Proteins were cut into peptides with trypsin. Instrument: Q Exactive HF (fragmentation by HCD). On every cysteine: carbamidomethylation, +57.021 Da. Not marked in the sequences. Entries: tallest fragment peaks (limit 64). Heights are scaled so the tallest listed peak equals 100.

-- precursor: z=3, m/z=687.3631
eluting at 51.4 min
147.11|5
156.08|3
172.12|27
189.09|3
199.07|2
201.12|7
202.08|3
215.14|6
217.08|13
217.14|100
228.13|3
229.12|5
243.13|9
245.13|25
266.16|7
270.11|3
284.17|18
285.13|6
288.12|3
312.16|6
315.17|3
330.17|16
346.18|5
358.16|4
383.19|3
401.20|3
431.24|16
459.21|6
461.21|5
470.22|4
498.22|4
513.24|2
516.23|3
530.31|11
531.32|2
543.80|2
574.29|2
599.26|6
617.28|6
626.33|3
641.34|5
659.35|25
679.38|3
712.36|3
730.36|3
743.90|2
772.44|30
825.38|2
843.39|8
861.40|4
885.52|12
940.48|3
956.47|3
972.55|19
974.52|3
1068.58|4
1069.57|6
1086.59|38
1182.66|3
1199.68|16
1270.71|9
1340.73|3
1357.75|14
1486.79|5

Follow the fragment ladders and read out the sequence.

Precursor record: m/z 687.3631 | charge 3+ | neutral mass 2059.067 Da.

For the y series, read from the C-terminus and start from water plus a proton (19.018):
y1 147.11: +128.09 = K
y2 284.17: +137.06 = H
y3 431.24: +147.07 = F
y4 530.31: +99.07 = V
y5 659.35: +129.04 = E
y6 772.44: +113.09 = L/I
y7 885.52: +113.08 = L/I
y8 972.55: +87.03 = S
y9 1086.59: +114.04 = N
y10 1199.68: +113.09 = L/I
y11 1270.71: +71.03 = A
y12 1357.75: +87.04 = S
y13 1486.79: +129.04 = E
Beyond the last y ion, up to the whole peptide (MH+): 573.28 = an unassigned stretch

b ladder (N-terminus first), start = proton (1.007):
b2 245.13: +244.12 = maybe F + P, or L/I + M; order not shown
b3 346.18: +101.05 = T
b4 461.21: +115.03 = D
b5 574.29: +113.08 = L/I
b ion 861.40: +287.11 = maybe T + W; order not shown

Partial sequence: [244.12 Da]TDLESALNSLLEVFHK. L stands for leucine or isoleucine, which have the same mass.

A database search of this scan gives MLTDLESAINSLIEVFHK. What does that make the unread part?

244.12 Da is ML, whose residues add up to 244.125.
The peptide's calculated mass is 2059.066 Da.

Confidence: 99%
Peaks accounted for: [(147.11, "y1"), (189.09, "int. TD-CO"), (199.07, "int. TD-H2O"), (201.12, "int. SL"), (202.08, "int. NS"), (215.14, "int. LT"), (217.08, "int. TD"), (217.14, "a2"), (228.13, "int. IN"), (229.12, "int. DL"), (243.13, "int. LE"), (245.13, "b2"), (266.16, "y2-H2O"), (270.11, "int. ESA-H2O"), (284.17, "y2"), (285.13, "int. FH"), (288.12, "int. ESA"), (312.16, "int. LTD-H2O"), (315.17, "int. INS"), (330.17, "int. LTD"), (346.18, "b3"), (358.16, "int. DLE"), (401.20, "int. LESA"), (431.24, "y3"), (459.21, "int. TDLE"), (461.21, "b4"), (513.24, "int. EVFH"), (530.31, "y4"), (543.80, "y9++"), (574.29, "b5"), (641.34, "y5-H2O"), (659.35, "y5"), (679.38, "y12++"), (743.90, "y13++"), (772.44, "y6"), (843.39, "b8-H2O"), (861.40, "b8"), (885.52, "y7"), (956.47, "b9-H2O"), (972.55, "y8"), (1068.58, "y9-H2O"), (1069.57, "y9-NH3"), (1086.59, "y9"), (1182.66, "y10-NH3"), (1199.68, "y10"), (1270.71, "y11"), (1340.73, "y12-NH3"), (1357.75, "y12"), (1486.79, "y13")]